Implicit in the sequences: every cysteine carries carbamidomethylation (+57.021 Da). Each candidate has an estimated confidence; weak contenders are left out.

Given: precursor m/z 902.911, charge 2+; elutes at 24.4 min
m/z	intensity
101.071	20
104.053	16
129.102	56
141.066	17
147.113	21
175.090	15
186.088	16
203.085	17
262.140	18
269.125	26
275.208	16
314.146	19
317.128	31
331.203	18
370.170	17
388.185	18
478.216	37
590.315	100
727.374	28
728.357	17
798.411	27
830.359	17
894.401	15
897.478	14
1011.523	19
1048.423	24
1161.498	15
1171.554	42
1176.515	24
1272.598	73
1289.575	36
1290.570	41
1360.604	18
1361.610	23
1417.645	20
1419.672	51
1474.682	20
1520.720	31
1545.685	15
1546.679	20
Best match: KMANAGAICCHLSEDK
Assignment confidence: confident
Elemental formula: C72H121N23O25S3; Theoretical neutral mass: 1803.8066 Da; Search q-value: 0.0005; Neutral mass: 1803.807 Da; Order not shown by the fragments: K1-M2, A3-N4, G6-A7, H11-L12, S13-E14
Assignments:
104.053	imm(M)
129.102	y_1-H2O+
147.113	y_1+
262.140	y_2+
314.146	internal ANAG
317.128	internal MAN
478.216	y_4+
728.357	y_6+
830.359	y_15-NH3++
894.401	parent-NH3++
1048.423	y_8+
1161.498	y_9+
1289.575	y_11+
1290.570	y_11+ isotope
1360.604	y_12+
1361.610	y_12+ isotope
1545.685	y_14+
1546.679	y_14+ isotope

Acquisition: The peptides come from proteins digested with trypsin. Spectra were acquired on LTQ Orbitrap Elite.